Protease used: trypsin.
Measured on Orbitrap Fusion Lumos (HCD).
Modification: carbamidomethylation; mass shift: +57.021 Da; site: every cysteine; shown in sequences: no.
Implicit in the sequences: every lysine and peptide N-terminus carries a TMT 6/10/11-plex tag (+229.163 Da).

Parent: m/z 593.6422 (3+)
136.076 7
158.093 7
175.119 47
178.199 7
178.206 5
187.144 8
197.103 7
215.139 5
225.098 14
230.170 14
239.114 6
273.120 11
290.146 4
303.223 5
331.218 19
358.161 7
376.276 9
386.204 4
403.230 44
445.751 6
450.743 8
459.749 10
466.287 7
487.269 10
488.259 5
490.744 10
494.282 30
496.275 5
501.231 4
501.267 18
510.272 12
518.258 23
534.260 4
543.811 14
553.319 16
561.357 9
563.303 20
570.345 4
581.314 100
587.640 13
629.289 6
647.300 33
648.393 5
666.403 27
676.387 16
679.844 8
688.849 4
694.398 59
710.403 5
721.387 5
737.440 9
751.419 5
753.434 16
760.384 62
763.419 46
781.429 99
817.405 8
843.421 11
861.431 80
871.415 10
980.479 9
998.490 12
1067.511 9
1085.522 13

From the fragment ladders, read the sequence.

The precursor m/z of 593.6422 at charge 3+ translates to a neutral mass of 1777.905 Da.

y ions in order from the C-terminus, measured from water plus a proton (19.018):
y1 175.119: +156.101 = R
y2 290.146: +115.027 = D
y3 403.230: +113.084 = L/I
y4 518.258: +115.028 = D
y5 647.300: +129.042 = E
y6 760.384: +113.084 = L/I
y7 861.431: +101.047 = T
y8 998.490: +137.059 = H
y9 1085.522: +87.032 = S
Going from the last y ion to the whole peptide (MH+): 693.39 = a stretch that the mass alone does not identify

b series, reading in from the N-terminus, initial value a proton (1.007):
b1 331.218: +330.211 = T with the terminal +229.16
b2 494.282: +163.064 = Y
b3 581.314: +87.032 = S
b4 694.398: +113.084 = L/I
b5 781.429: +87.031 = S

Peptide match TYSISHTLEDLDR; calc. mass 1777.905 Da. The mass differences alone cannot distinguish L from I.

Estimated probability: 0.99
Peak annotations: 175.119: y1 | 290.146: y2 | 403.230: y3 | 518.258: y4 | 647.300: y5 | 760.384: y6 | 861.431: y7 | 998.490: y8 | 1085.522: y9 | 331.218: b1 | 494.282: b2 | 581.314: b3 | 694.398: b4 | 781.429: b5 | 459.749: b6++ | 510.272: b7++ | 688.849: b10++ | 158.093: y1-NH3 | 273.120: y2-NH3 | 386.204: y3-NH3 | 501.231: y4-NH3 | 629.289: y5-H2O | 843.421: y7-H2O | 980.479: y8-H2O | 490.744: y8-H2O++ | 1067.511: y9-H2O | 534.260: y9-H2O++ | 563.303: b3-H2O | 676.387: b4-H2O | 763.419: b5-H2O | 450.743: b6-H2O++ | 501.267: b7-H2O++ | 679.844: b10-H2O++ | 303.223: a1 | 466.287: a2 | 553.319: a3 | 666.403: a4 | 753.434: a5 | 587.640: prec-H2O+++ | 187.144: int(TL-CO) | 197.103: int(SH-CO) | 215.139: int(TL) | 225.098: int(SH) | 239.114: int(HT) | 358.161: int(LED) | 136.076: Y immonium | 230.170: cleaved tag